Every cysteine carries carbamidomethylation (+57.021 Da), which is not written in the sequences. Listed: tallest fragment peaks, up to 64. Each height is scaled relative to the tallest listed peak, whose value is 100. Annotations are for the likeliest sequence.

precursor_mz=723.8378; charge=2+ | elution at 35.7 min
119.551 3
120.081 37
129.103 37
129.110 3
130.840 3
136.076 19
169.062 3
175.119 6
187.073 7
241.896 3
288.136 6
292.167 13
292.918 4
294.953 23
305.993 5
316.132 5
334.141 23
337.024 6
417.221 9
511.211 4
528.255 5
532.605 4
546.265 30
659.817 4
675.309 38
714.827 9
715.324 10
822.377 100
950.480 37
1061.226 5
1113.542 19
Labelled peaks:
175.119: y1+
417.221: y3+
546.265: y4+
675.309: y5+
822.377: y6+
950.480: y7+
1113.542: y8+
187.073: b2+
334.141: b3+
528.255: y4-H2O+
169.062: b2-H2O+
316.132: b3-H2O+
714.827: precursor-H2O++
715.324: precursor-NH3++
292.167: int YK
120.081: imm. F
136.076: imm. Y
Shortlist:
1. EGFYKFEEQNR: almost certain, 99%
Modifications: none; Error: +2.4 ppm; Bond coverage: 8 of 10; Organism: Homo sapiens; Precursor neutral mass: 1445.661 Da; Order taken from the database: E1-G2, Q9-N10

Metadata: Sample: Homo sapiens. Proteolytic enzyme: trypsin. Precursor fragmentation: HCD.